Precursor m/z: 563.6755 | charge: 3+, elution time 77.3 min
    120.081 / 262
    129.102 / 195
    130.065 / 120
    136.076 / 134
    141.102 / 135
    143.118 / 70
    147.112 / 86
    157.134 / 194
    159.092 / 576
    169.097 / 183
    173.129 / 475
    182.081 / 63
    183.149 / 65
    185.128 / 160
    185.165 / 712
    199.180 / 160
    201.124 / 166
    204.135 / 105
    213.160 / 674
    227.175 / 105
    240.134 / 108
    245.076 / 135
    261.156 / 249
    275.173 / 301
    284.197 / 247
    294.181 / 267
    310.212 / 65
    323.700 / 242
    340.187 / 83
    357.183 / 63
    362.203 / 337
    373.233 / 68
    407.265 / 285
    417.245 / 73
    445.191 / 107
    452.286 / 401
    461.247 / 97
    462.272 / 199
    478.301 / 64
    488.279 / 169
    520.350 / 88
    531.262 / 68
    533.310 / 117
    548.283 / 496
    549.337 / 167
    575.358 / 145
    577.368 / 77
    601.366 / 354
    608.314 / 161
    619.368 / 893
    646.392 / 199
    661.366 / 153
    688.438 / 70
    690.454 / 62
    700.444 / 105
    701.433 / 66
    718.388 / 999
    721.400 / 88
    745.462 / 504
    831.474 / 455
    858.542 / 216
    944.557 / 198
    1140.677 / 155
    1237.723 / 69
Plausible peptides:
  IVAPAPPVILGIWTNK: secure
Formula: C82H133N19O19 | Share of listed intensity explained: 69% | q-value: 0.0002 | Protein: Ig-like domain-containing protein (PSYICH_LOCUS13804, A0A9P0GKQ7) | Organism: Psylliodes chrysocephalus | Precursor neutral mass: 1688.005 Da | Residues the ladder does not order: I1-V2, P4-A5
What each peak is:
m/z 129.102: y1-H2O+
m/z 141.102: internal AP-CO
m/z 147.112: y1+
m/z 159.092: W immonium
m/z 169.097: internal AP
m/z 185.165: a2+
m/z 199.180: internal IL-CO
m/z 213.160: b2+
m/z 227.175: internal IL
m/z 240.134: internal APA
m/z 261.156: y2+
m/z 284.197: b3+
m/z 294.181: internal PPV
m/z 310.212: internal PVI
m/z 362.203: y3+
m/z 407.265: internal PPVI
m/z 452.286: b5+
m/z 462.272: internal PAPPV
m/z 520.350: internal PPVIL
m/z 548.283: y4+
m/z 549.337: b6+
m/z 575.358: internal PAPPVI
m/z 577.368: internal PPVILG
m/z 619.368: y11++
m/z 646.392: b7+
m/z 661.366: y5+
m/z 718.388: y6+
m/z 745.462: b8+
m/z 831.474: y7+
m/z 858.542: b9+
m/z 944.557: y8+
m/z 1140.677: y10+
m/z 1237.723: y11+
Probable second peptide in the scan: SIDEIQDWVLANVGK [z=3] - b2+ 201.124, y2+ 204.135, y4+ 417.245, b4+ 445.191, y5+ 488.279, y6+ 601.366

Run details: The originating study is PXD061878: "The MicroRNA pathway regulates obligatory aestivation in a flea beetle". organism=Psylliodes chrysocephalus. The enzyme used for digestion was trypsin. Instrument: Q Exactive, HCD.